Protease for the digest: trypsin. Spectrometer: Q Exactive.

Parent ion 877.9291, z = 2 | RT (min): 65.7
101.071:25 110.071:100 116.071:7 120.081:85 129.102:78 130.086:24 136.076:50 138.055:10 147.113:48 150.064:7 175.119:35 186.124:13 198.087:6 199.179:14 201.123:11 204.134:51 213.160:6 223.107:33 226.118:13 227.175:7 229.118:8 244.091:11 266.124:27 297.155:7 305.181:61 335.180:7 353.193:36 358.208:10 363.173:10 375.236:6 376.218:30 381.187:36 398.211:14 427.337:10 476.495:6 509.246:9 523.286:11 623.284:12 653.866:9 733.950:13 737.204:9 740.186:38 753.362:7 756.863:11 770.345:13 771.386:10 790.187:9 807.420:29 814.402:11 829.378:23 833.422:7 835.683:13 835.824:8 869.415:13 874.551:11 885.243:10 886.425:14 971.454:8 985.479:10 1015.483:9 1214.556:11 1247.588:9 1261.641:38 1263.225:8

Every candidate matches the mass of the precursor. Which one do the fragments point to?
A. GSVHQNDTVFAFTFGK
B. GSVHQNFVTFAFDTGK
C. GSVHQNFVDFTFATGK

The answer is GSVHQNFVDFTFATGK, option C. Matched b and y ions stand at 5 for A, 9 for B and 11 for C.

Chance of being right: 0.99
Fragment matches:
Imm-Q 101.071
Imm-H 110.071
Imm-F 120.081
y1-H2O 129.102
y1-NH3 130.086
y1 147.113
y2-H2O 186.124
y2 204.134
b3-H2O 226.118
int. HQ 266.124
y3 305.181
a4 353.193
y4-H2O 358.208
b4-H2O 363.173
y4 376.218
b4 381.187
b5 509.246
y5 523.286
b6 623.284
b7 770.345
b8 869.415
y8 886.425
b11-H2O 1214.556